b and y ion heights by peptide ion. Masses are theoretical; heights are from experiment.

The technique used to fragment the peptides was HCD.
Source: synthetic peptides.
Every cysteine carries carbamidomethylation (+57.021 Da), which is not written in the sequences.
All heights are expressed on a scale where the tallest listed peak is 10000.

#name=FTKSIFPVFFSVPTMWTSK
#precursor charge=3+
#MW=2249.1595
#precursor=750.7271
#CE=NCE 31
m/z | Intensität | Zuordnung
:-: | :-: | :-:
147.113 | 200 | y1
234.145 | 300 | y2
249.123 | 200 | b2
335.193 | 800 | y3
377.218 | 100 | b3
411.231 | 1100 | b7 2+
425.710 | 2000 | y7 2+
460.766 | 400 | b8 2+
464.250 | 100 | b4
475.244 | 200 | y8 2+
521.272 | 1000 | y4
534.300 | 400 | b9 2+
577.334 | 400 | b5
651.350 | 200 | b11 2+
652.312 | 700 | y5
724.403 | 1600 | b6
753.360 | 600 | y6
821.456 | 100 | b7
850.413 | 10000 | y7
920.524 | 2300 | b8
949.481 | 800 | y8
1036.513 | 1400 | y9
1067.592 | 1100 | b9
1183.582 | 600 | y10
1330.650 | 400 | y11

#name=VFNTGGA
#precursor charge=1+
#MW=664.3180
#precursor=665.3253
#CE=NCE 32
m/z | Intensität | Zuordnung
:-: | :-: | :-:
147.076 | 1600 | y2
204.098 | 1300 | y3
247.144 | 10000 | b2
305.146 | 4099 | y4
361.187 | 6602 | b3
419.188 | 3301 | y5
462.235 | 2800 | b4
519.256 | 800 | b5
566.257 | 800 | y6
576.278 | 500 | b6

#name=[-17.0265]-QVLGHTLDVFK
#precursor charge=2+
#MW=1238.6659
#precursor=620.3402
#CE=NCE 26
m/z | Intensität | Zuordnung
:-: | :-: | :-:
147.113 | 8799 | y1
211.108 | 200 | b2
294.181 | 9102 | y2
324.192 | 2100 | b3
381.213 | 400 | b4
393.250 | 9102 | y3
424.219 | 100 | b8 2+
430.237 | 6899 | y7 2+
458.748 | 8398 | y8 2+
473.753 | 100 | b9 2+
508.277 | 2600 | y4
515.290 | 8799 | y9 2+
518.272 | 7402 | b5
564.824 | 200 | y10 2+
619.320 | 3799 | b6
621.361 | 3999 | y5
722.408 | 10000 | y6
732.404 | 1500 | b7
847.431 | 9399 | b8
859.467 | 2000 | y7
916.489 | 3301 | y8
946.499 | 8101 | b9
1029.573 | 400 | y9
1093.568 | 4700 | b10

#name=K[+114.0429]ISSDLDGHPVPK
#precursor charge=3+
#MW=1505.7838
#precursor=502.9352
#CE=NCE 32
m/z | Intensität | Zuordnung
:-: | :-: | :-:
147.113 | 1300 | y1
220.647 | 200 | y4 2+
244.166 | 10000 | y2
289.176 | 400 | y5 2+
317.687 | 1300 | y6 2+
343.234 | 400 | y3
356.229 | 1600 | b2
375.201 | 800 | y7 2+
431.743 | 1100 | y8 2+
440.287 | 4500 | y4
443.261 | 600 | b3
489.256 | 900 | y9 2+
530.293 | 300 | b4
532.772 | 1300 | y10 2+
534.259 | 1899 | b9 2+
576.288 | 6499 | y11 2+
577.346 | 300 | y5
582.786 | 400 | b10 2+
632.320 | 1400 | b11 2+
632.830 | 2200 | y12 2+
634.367 | 1899 | y6
645.320 | 1600 | b5
749.394 | 3000 | y7
758.404 | 300 | b6
862.478 | 900 | y8
873.431 | 600 | b7
930.453 | 900 | b8
977.505 | 1000 | y9
1064.537 | 400 | y10
1067.512 | 400 | b9
1151.569 | 700 | y11

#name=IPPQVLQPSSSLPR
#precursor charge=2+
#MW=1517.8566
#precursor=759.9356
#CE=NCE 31
m/z | Intensität | Zuordnung
:-: | :-: | :-:
175.119 | 100 | y1
211.144 | 900 | b2
272.172 | 200 | y2
436.255 | 200 | b4
535.324 | 500 | b5
646.352 | 200 | y6
648.408 | 200 | b6
654.867 | 1000 | y12 2+
703.394 | 10000 | y13 2+
743.405 | 1700 | y7
776.466 | 300 | b7
871.463 | 700 | y8
984.547 | 1000 | y9
1083.616 | 500 | y10
1211.674 | 200 | y11
1308.727 | 2800 | y12

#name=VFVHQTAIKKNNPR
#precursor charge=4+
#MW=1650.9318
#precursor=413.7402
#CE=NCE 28
m/z | Intensität | Zuordnung
:-: | :-: | :-:
175.119 | 200 | y1
247.144 | 1100 | b2
272.172 | 400 | y2
306.169 | 200 | b5 2+
314.680 | 700 | y5 2+
378.727 | 900 | y6 2+
386.215 | 300 | y3
435.269 | 600 | y7 2+
436.249 | 10000 | y11 3+
469.272 | 6602 | y12 3+
470.788 | 700 | y8 2+
500.258 | 1400 | y4
518.295 | 9399 | y13 3+
521.312 | 1500 | y9 2+
585.341 | 2600 | y10 2+
628.353 | 1100 | y5
653.871 | 2900 | y11 2+
703.405 | 200 | y12 2+
756.448 | 400 | y6
1041.616 | 100 | y9

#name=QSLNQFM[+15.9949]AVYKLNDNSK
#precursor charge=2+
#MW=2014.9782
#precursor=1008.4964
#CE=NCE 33
m/z | Intensität | Zuordnung
:-: | :-: | :-:
147.113 | 700 | y1
216.098 | 3201 | b2
234.145 | 2600 | y2
329.182 | 2700 | b3
348.188 | 5698 | y3
443.225 | 4099 | b4
463.215 | 3301 | y4
571.283 | 800 | b5
577.258 | 7300 | y5
690.342 | 7798 | y6
723.358 | 1000 | y12 2+
818.437 | 7402 | y7
844.409 | 2200 | y14 2+
936.424 | 600 | b8
944.467 | 1000 | y16 2+
981.500 | 10000 | y8
1080.568 | 4199 | y9
1151.605 | 5801 | y10
1298.641 | 3501 | y11
1445.709 | 1899 | y12

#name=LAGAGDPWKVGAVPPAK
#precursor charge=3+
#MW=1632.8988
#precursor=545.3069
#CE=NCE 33
m/z | Intensität | Zuordnung
:-: | :-: | :-:
147.113 | 700 | y1
185.128 | 2200 | b2
218.150 | 200 | y2
242.150 | 800 | b3
315.203 | 1700 | y3
412.255 | 10000 | y4
433.777 | 200 | y9 2+
485.235 | 100 | b6
511.324 | 600 | y5
526.816 | 200 | y10 2+
575.343 | 3000 | y11 2+
582.361 | 100 | y6
632.856 | 200 | y12 2+
639.382 | 1899 | y7
661.367 | 600 | y13 2+
696.885 | 400 | y14 2+
725.396 | 4099 | y15 2+
738.451 | 3000 | y8
760.915 | 2600 | y16 2+
768.367 | 200 | b8
866.546 | 1000 | y9
1052.625 | 200 | y10
1149.678 | 700 | y11

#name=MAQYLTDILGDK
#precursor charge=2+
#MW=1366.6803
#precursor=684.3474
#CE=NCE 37
m/z | Intensität | Zuordnung
:-: | :-: | :-:
147.113 | 2400 | y1
203.085 | 4700 | b2
262.140 | 2300 | y2
319.161 | 9600 | y3
331.143 | 6802 | b3
432.245 | 10000 | y4
494.207 | 1000 | b4
545.329 | 5698 | y5
607.291 | 300 | b5
660.356 | 4099 | y6
761.404 | 9800 | y7
874.488 | 7402 | y8
1037.551 | 6201 | y9
1165.610 | 600 | y10
1236.647 | 700 | y11

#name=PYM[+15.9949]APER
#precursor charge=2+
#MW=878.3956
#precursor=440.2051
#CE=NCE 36
m/z | Intensität | Zuordnung
:-: | :-: | :-:
175.119 | 8901 | y1
261.123 | 5000 | b2
391.679 | 700 | y6 2+
401.214 | 5000 | y3
408.159 | 700 | b3
472.251 | 10000 | y4
619.287 | 7500 | y5
782.350 | 4299 | y6

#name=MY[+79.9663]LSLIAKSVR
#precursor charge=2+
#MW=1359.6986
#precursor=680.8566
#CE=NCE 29
m/z | Intensität | Zuordnung
:-: | :-: | :-:
175.119 | 2800 | y1
274.187 | 1100 | y2
361.219 | 3201 | y3
375.077 | 9600 | b2
437.279 | 400 | y8 2+
488.161 | 5298 | b3
489.314 | 2700 | y4
493.821 | 3501 | y9 2+
560.352 | 10000 | y5
575.194 | 2900 | b4
615.336 | 2700 | y10 2+
673.436 | 8599 | y6
688.278 | 2600 | b5
786.520 | 4500 | y7
801.362 | 1300 | b6
873.552 | 9302 | y8
986.636 | 6699 | y9
1186.594 | 300 | b10
1229.665 | 1400 | y10